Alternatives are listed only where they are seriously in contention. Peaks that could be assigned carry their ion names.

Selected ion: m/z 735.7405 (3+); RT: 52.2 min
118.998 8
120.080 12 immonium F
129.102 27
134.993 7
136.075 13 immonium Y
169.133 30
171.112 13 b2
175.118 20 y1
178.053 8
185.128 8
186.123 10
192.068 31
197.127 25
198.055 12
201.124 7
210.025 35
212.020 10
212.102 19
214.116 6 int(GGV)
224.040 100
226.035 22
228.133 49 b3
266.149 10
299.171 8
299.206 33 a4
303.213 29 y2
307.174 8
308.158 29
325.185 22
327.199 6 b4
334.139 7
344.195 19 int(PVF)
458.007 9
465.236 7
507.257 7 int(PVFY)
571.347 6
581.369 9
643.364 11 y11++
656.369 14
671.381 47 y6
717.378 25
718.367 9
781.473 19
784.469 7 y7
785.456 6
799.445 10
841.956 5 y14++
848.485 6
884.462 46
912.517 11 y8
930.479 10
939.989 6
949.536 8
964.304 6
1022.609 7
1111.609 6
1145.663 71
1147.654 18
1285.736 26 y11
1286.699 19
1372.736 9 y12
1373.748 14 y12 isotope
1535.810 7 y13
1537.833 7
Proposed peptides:
  IGGVPVFYSPYLQLPVGDKR 0.99
Formula: C105H161N25O27
Calculated mass: 2204.1994 Da
Bonds covered: 12 of 19
Observed mass: 2204.200 Da
Order not fixed by the main ion series: I1-G2, P5-V6, P10-L12, P15-D18

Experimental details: Digestion of the proteins employed trypsin. What were the spectra measured on? Q Exactive HF.